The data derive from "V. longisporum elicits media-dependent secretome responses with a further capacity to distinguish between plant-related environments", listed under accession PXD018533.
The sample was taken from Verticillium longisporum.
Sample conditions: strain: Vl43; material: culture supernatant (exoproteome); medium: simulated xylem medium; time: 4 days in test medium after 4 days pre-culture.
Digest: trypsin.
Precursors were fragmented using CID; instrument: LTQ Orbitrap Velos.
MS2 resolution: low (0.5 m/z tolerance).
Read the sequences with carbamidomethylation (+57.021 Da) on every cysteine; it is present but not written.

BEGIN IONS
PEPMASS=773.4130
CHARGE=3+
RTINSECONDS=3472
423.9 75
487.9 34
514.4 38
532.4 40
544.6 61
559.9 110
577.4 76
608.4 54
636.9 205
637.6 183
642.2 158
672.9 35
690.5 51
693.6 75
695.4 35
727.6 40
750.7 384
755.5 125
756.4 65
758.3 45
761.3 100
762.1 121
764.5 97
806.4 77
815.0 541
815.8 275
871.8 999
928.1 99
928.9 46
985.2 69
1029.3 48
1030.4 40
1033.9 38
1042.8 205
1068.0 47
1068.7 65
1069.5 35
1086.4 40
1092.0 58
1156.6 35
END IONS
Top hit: FSDNLLENLGQLQGVRPYVR [0.99]
Mods: none
Matched intensity: 59%
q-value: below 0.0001
Neutral mass: 2317.217 Da
Order not fixed by the main ion series: L6-E7, Q11-L12, G14-R20
Fragment assignments: 423.9: y_7++ | 487.9: y_8++ | 577.4: b_5 | 608.4: y_10++ | 636.9: y_11++ | 672.9: b_12++ | 693.6: y_12++ | 750.7: y_13++ | 815.0: y_14++ or b_15++ | 871.8: y_15++ | 928.1: y_16++ | 985.2: y_17++ | 1042.8: y_18++ | 1086.4: y_19++